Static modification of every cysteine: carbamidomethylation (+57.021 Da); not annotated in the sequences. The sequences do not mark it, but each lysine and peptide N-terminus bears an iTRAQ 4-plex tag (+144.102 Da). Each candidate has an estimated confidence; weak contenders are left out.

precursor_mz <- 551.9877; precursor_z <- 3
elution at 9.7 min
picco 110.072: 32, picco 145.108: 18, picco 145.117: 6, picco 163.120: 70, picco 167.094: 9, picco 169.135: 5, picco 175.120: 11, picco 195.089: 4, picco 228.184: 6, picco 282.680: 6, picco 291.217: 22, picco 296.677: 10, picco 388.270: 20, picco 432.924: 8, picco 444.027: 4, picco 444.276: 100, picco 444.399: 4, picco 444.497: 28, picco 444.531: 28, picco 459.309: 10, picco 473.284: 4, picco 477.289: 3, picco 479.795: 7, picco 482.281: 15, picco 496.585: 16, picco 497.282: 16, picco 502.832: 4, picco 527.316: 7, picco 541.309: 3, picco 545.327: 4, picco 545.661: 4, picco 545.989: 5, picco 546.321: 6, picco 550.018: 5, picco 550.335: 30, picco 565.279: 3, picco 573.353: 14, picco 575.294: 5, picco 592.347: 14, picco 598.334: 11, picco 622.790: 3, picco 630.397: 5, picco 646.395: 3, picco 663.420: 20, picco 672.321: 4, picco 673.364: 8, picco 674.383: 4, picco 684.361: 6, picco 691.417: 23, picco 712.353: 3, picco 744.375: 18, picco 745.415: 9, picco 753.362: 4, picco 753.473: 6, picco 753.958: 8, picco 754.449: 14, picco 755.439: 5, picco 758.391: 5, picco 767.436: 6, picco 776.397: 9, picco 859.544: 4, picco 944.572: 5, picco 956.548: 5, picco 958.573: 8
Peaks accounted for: b7++ (444.276), immonium H (110.072), b5 (691.417), y1 (291.217), a5 (663.420), y2 (388.270), y8++ (482.281), y4 (573.353), b4 (592.347), b10++ (598.334), b4++ (296.677), y3 (459.309), internal-GH-CO (167.094), precursor-NH3+++ (546.321), y6 (767.436), precursor-H2O+++ (545.989), b8 (944.572), internal-GH (195.089), b5-NH3 (674.383), b9++ (541.309)
Hits:
- RGPHVPVGHNAPK (99%)
Formula: C68[13C]6H120N24[15N]2O17
Calculated monoisotopic mass: 1652.9467 Da
Error: -3.3 ppm
Share of listed intensity explained: 44%
Backbone bonds with an ion: 8 of 12
Protein match: Protein C1orf43 (C1orf43, Q9BWL3)
Protein's organism: Homo sapiens
Neutral mass: 1652.941 Da
Residues whose order the peaks leave open: R1-H4, P6-V7

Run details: The material is from Homo sapiens. Proteins were proteolysed with trypsin. MS instrument: LTQ Orbitrap Velos.